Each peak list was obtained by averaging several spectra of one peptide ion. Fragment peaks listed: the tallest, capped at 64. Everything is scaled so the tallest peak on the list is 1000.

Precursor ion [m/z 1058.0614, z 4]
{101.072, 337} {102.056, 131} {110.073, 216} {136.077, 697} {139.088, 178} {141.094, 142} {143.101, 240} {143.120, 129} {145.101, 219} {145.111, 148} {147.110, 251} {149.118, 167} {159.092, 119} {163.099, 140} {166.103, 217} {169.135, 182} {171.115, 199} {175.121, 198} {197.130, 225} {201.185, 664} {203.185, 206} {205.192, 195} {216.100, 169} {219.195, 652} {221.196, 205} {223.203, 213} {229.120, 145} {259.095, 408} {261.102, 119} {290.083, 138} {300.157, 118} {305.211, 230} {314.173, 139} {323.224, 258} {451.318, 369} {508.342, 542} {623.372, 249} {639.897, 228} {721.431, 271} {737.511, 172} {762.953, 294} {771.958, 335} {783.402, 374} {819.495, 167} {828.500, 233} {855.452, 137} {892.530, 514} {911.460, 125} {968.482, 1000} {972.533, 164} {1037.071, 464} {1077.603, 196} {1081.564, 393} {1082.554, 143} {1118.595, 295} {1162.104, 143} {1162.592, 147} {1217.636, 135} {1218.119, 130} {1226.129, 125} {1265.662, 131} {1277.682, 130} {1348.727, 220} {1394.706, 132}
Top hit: [iTRAQ8plex]-K[iTRAQ8plex]TPLTEYTLQC[Carbamidomethyl]EYSQLTGIEALLGQC[Carbamidomethyl]DGK[iTRAQ8plex]
Posterior probability: 0.99
Lower-ranked matches: n/a
Mods: an iTRAQ 8-plex tag on the N-terminus, an iTRAQ 8-plex tag on K1, carbamidomethylation on C11, carbamidomethylation on C26 and an iTRAQ 8-plex tag on K29 | Molecular formula: C164[13C]21H302N45[15N]3O59S2 | Calculated mass: 4228.2164 Da
Peak assignments:
| m/z | ion |
|---|---|
| 101.072 | imm Q |
| 102.056 | imm E |
| 136.077 | imm Y |
| 143.120 | int(GI-CO) |
| 171.115 | int(GI) |
| 216.100 | int(SQ) |
| 290.083 | int(C[Carbamidomethyl]E) |
| 300.157 | int(GIE) |
| 305.211 | whole tag |
| 314.173 | int(IEA) |
| 451.318 | y1+ |
| 508.342 | y2+ |
| 623.372 | y3+ |
| 639.897 | b6++ |
| 721.431 | b7++ |
| 737.511 | b1+ |
| 762.953 | b8-H2O++ |
| 771.958 | b8++ |
| 783.402 | y4+ |
| 819.495 | b9-H2O++ |
| 828.500 | b9++ |
| 892.530 | b10++ |
| 911.460 | y5+ |
| 968.482 | y6+ |
| 972.533 | b11++ |
| 1037.071 | b12++ |
| 1081.564 | y7+ |
| 1082.554 | y7+ iso1 |
| 1118.595 | b13++ |
| 1162.104 | b14++ |
| 1162.592 | b14++ iso1 |
| 1217.636 | b15-NH3++ |
| 1218.119 | b15-NH3++ iso1 |
| 1226.129 | b15++ |
| 1265.662 | y9+ |
| 1394.706 | y10+ |

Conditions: The analysed material came from Escherichia coli. Fragmentation mode: HCD.